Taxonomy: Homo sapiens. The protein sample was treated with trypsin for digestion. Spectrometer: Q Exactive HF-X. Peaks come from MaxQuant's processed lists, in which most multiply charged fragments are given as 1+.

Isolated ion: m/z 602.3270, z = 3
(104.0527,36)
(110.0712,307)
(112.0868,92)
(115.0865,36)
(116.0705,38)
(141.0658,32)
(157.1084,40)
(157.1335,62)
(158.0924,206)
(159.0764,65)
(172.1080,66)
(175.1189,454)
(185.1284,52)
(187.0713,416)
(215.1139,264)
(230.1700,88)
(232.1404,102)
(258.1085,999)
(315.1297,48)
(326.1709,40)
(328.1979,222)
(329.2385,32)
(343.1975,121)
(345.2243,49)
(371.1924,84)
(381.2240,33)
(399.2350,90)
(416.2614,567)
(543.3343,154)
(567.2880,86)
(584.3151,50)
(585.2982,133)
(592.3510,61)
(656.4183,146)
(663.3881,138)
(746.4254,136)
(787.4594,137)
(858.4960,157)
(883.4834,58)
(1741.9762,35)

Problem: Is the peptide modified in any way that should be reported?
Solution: Yes, it has a TMT 6/10/11-plex tag on the N-terminus, oxidation on M8 and a TMT 6/10/11-plex tag on K11.

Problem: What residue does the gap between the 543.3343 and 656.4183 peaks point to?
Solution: Measured gap 113.0840 versus residue mass 113.0841: a match to leucine or isoleucine (L/I).

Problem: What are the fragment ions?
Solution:
ion	m/z
immonium M	104.0527
immonium H	110.0712
tag ion	230.1700
b1	329.2385
b3	543.3343
y3	592.3510
b4	656.4183
y4	663.3881
y5-CH4SO	746.4254
b5	787.4594
b6	858.4960
y6-CH4SO	883.4834

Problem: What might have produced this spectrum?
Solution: [TMT6plex]-VVDLMAHM[Oxidation]ASK[TMT6plex]E
Match confidence: almost certain

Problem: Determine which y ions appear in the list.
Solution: y3 and y4.

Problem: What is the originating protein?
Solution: Glyceraldehyde-3-phosphate dehydrogenase (GAPDH, P04406), residues 324 to 335.

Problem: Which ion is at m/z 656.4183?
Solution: At m/z 656.4183: b4, corresponding to the first 4 residues (VVDL), charge 1+.